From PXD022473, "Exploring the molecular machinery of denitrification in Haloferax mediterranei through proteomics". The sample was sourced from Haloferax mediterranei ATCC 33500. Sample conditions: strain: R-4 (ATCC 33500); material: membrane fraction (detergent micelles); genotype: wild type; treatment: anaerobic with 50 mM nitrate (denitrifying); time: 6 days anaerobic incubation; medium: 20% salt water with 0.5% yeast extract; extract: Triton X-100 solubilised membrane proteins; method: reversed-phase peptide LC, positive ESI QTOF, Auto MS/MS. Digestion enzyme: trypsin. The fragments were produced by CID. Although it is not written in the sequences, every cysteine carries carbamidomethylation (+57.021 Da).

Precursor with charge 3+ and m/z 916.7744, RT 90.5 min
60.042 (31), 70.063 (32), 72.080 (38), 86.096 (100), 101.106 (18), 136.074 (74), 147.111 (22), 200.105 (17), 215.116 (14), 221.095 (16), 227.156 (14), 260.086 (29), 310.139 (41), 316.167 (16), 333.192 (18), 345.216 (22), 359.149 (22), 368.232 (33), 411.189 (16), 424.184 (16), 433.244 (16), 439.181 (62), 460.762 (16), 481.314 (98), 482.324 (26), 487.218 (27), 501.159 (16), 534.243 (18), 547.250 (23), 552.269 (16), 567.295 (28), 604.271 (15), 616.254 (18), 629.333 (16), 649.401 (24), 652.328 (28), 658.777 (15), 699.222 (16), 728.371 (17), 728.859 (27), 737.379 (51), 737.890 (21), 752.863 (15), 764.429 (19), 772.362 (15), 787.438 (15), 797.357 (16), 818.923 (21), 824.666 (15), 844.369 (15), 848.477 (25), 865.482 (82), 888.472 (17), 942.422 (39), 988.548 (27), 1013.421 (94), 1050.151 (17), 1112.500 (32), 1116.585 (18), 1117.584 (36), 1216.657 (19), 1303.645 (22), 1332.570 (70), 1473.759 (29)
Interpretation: [Carbamyl]-LPKVPADTPPDEIGYVSEDDFSWK
Confidence: 0.75
Observed mass: 2747.301 Da
Fragment assignments: [(86.10, "imm. L/I"), (481.31, "b4"), (1013.42, "y8"), (865.48, "b8"), (136.07, "imm. Y"), (1332.57, "y11"), (439.18, "int(PPDE)"), (737.38, "b14++"), (310.14, "int(PPD)"), (942.42, "y16++"), (72.08, "imm. V"), (70.06, "imm. P"), (1112.50, "y9"), (1473.76, "b14"), (652.33, "b12++"), (567.30, "y4"), (728.86, "b14-NH3++"), (649.40, "b6"), (147.11, "y1"), (1303.65, "b12"), (818.92, "b15++"), (764.43, "b7"), (101.11, "imm. K"), (333.19, "y2"), (728.37, "b14-H2O++"), (552.27, "int(PPDEI)"), (411.19, "int(DTPP)"), (316.17, "y2-NH3"), (433.24, "b8++"), (797.36, "y6")]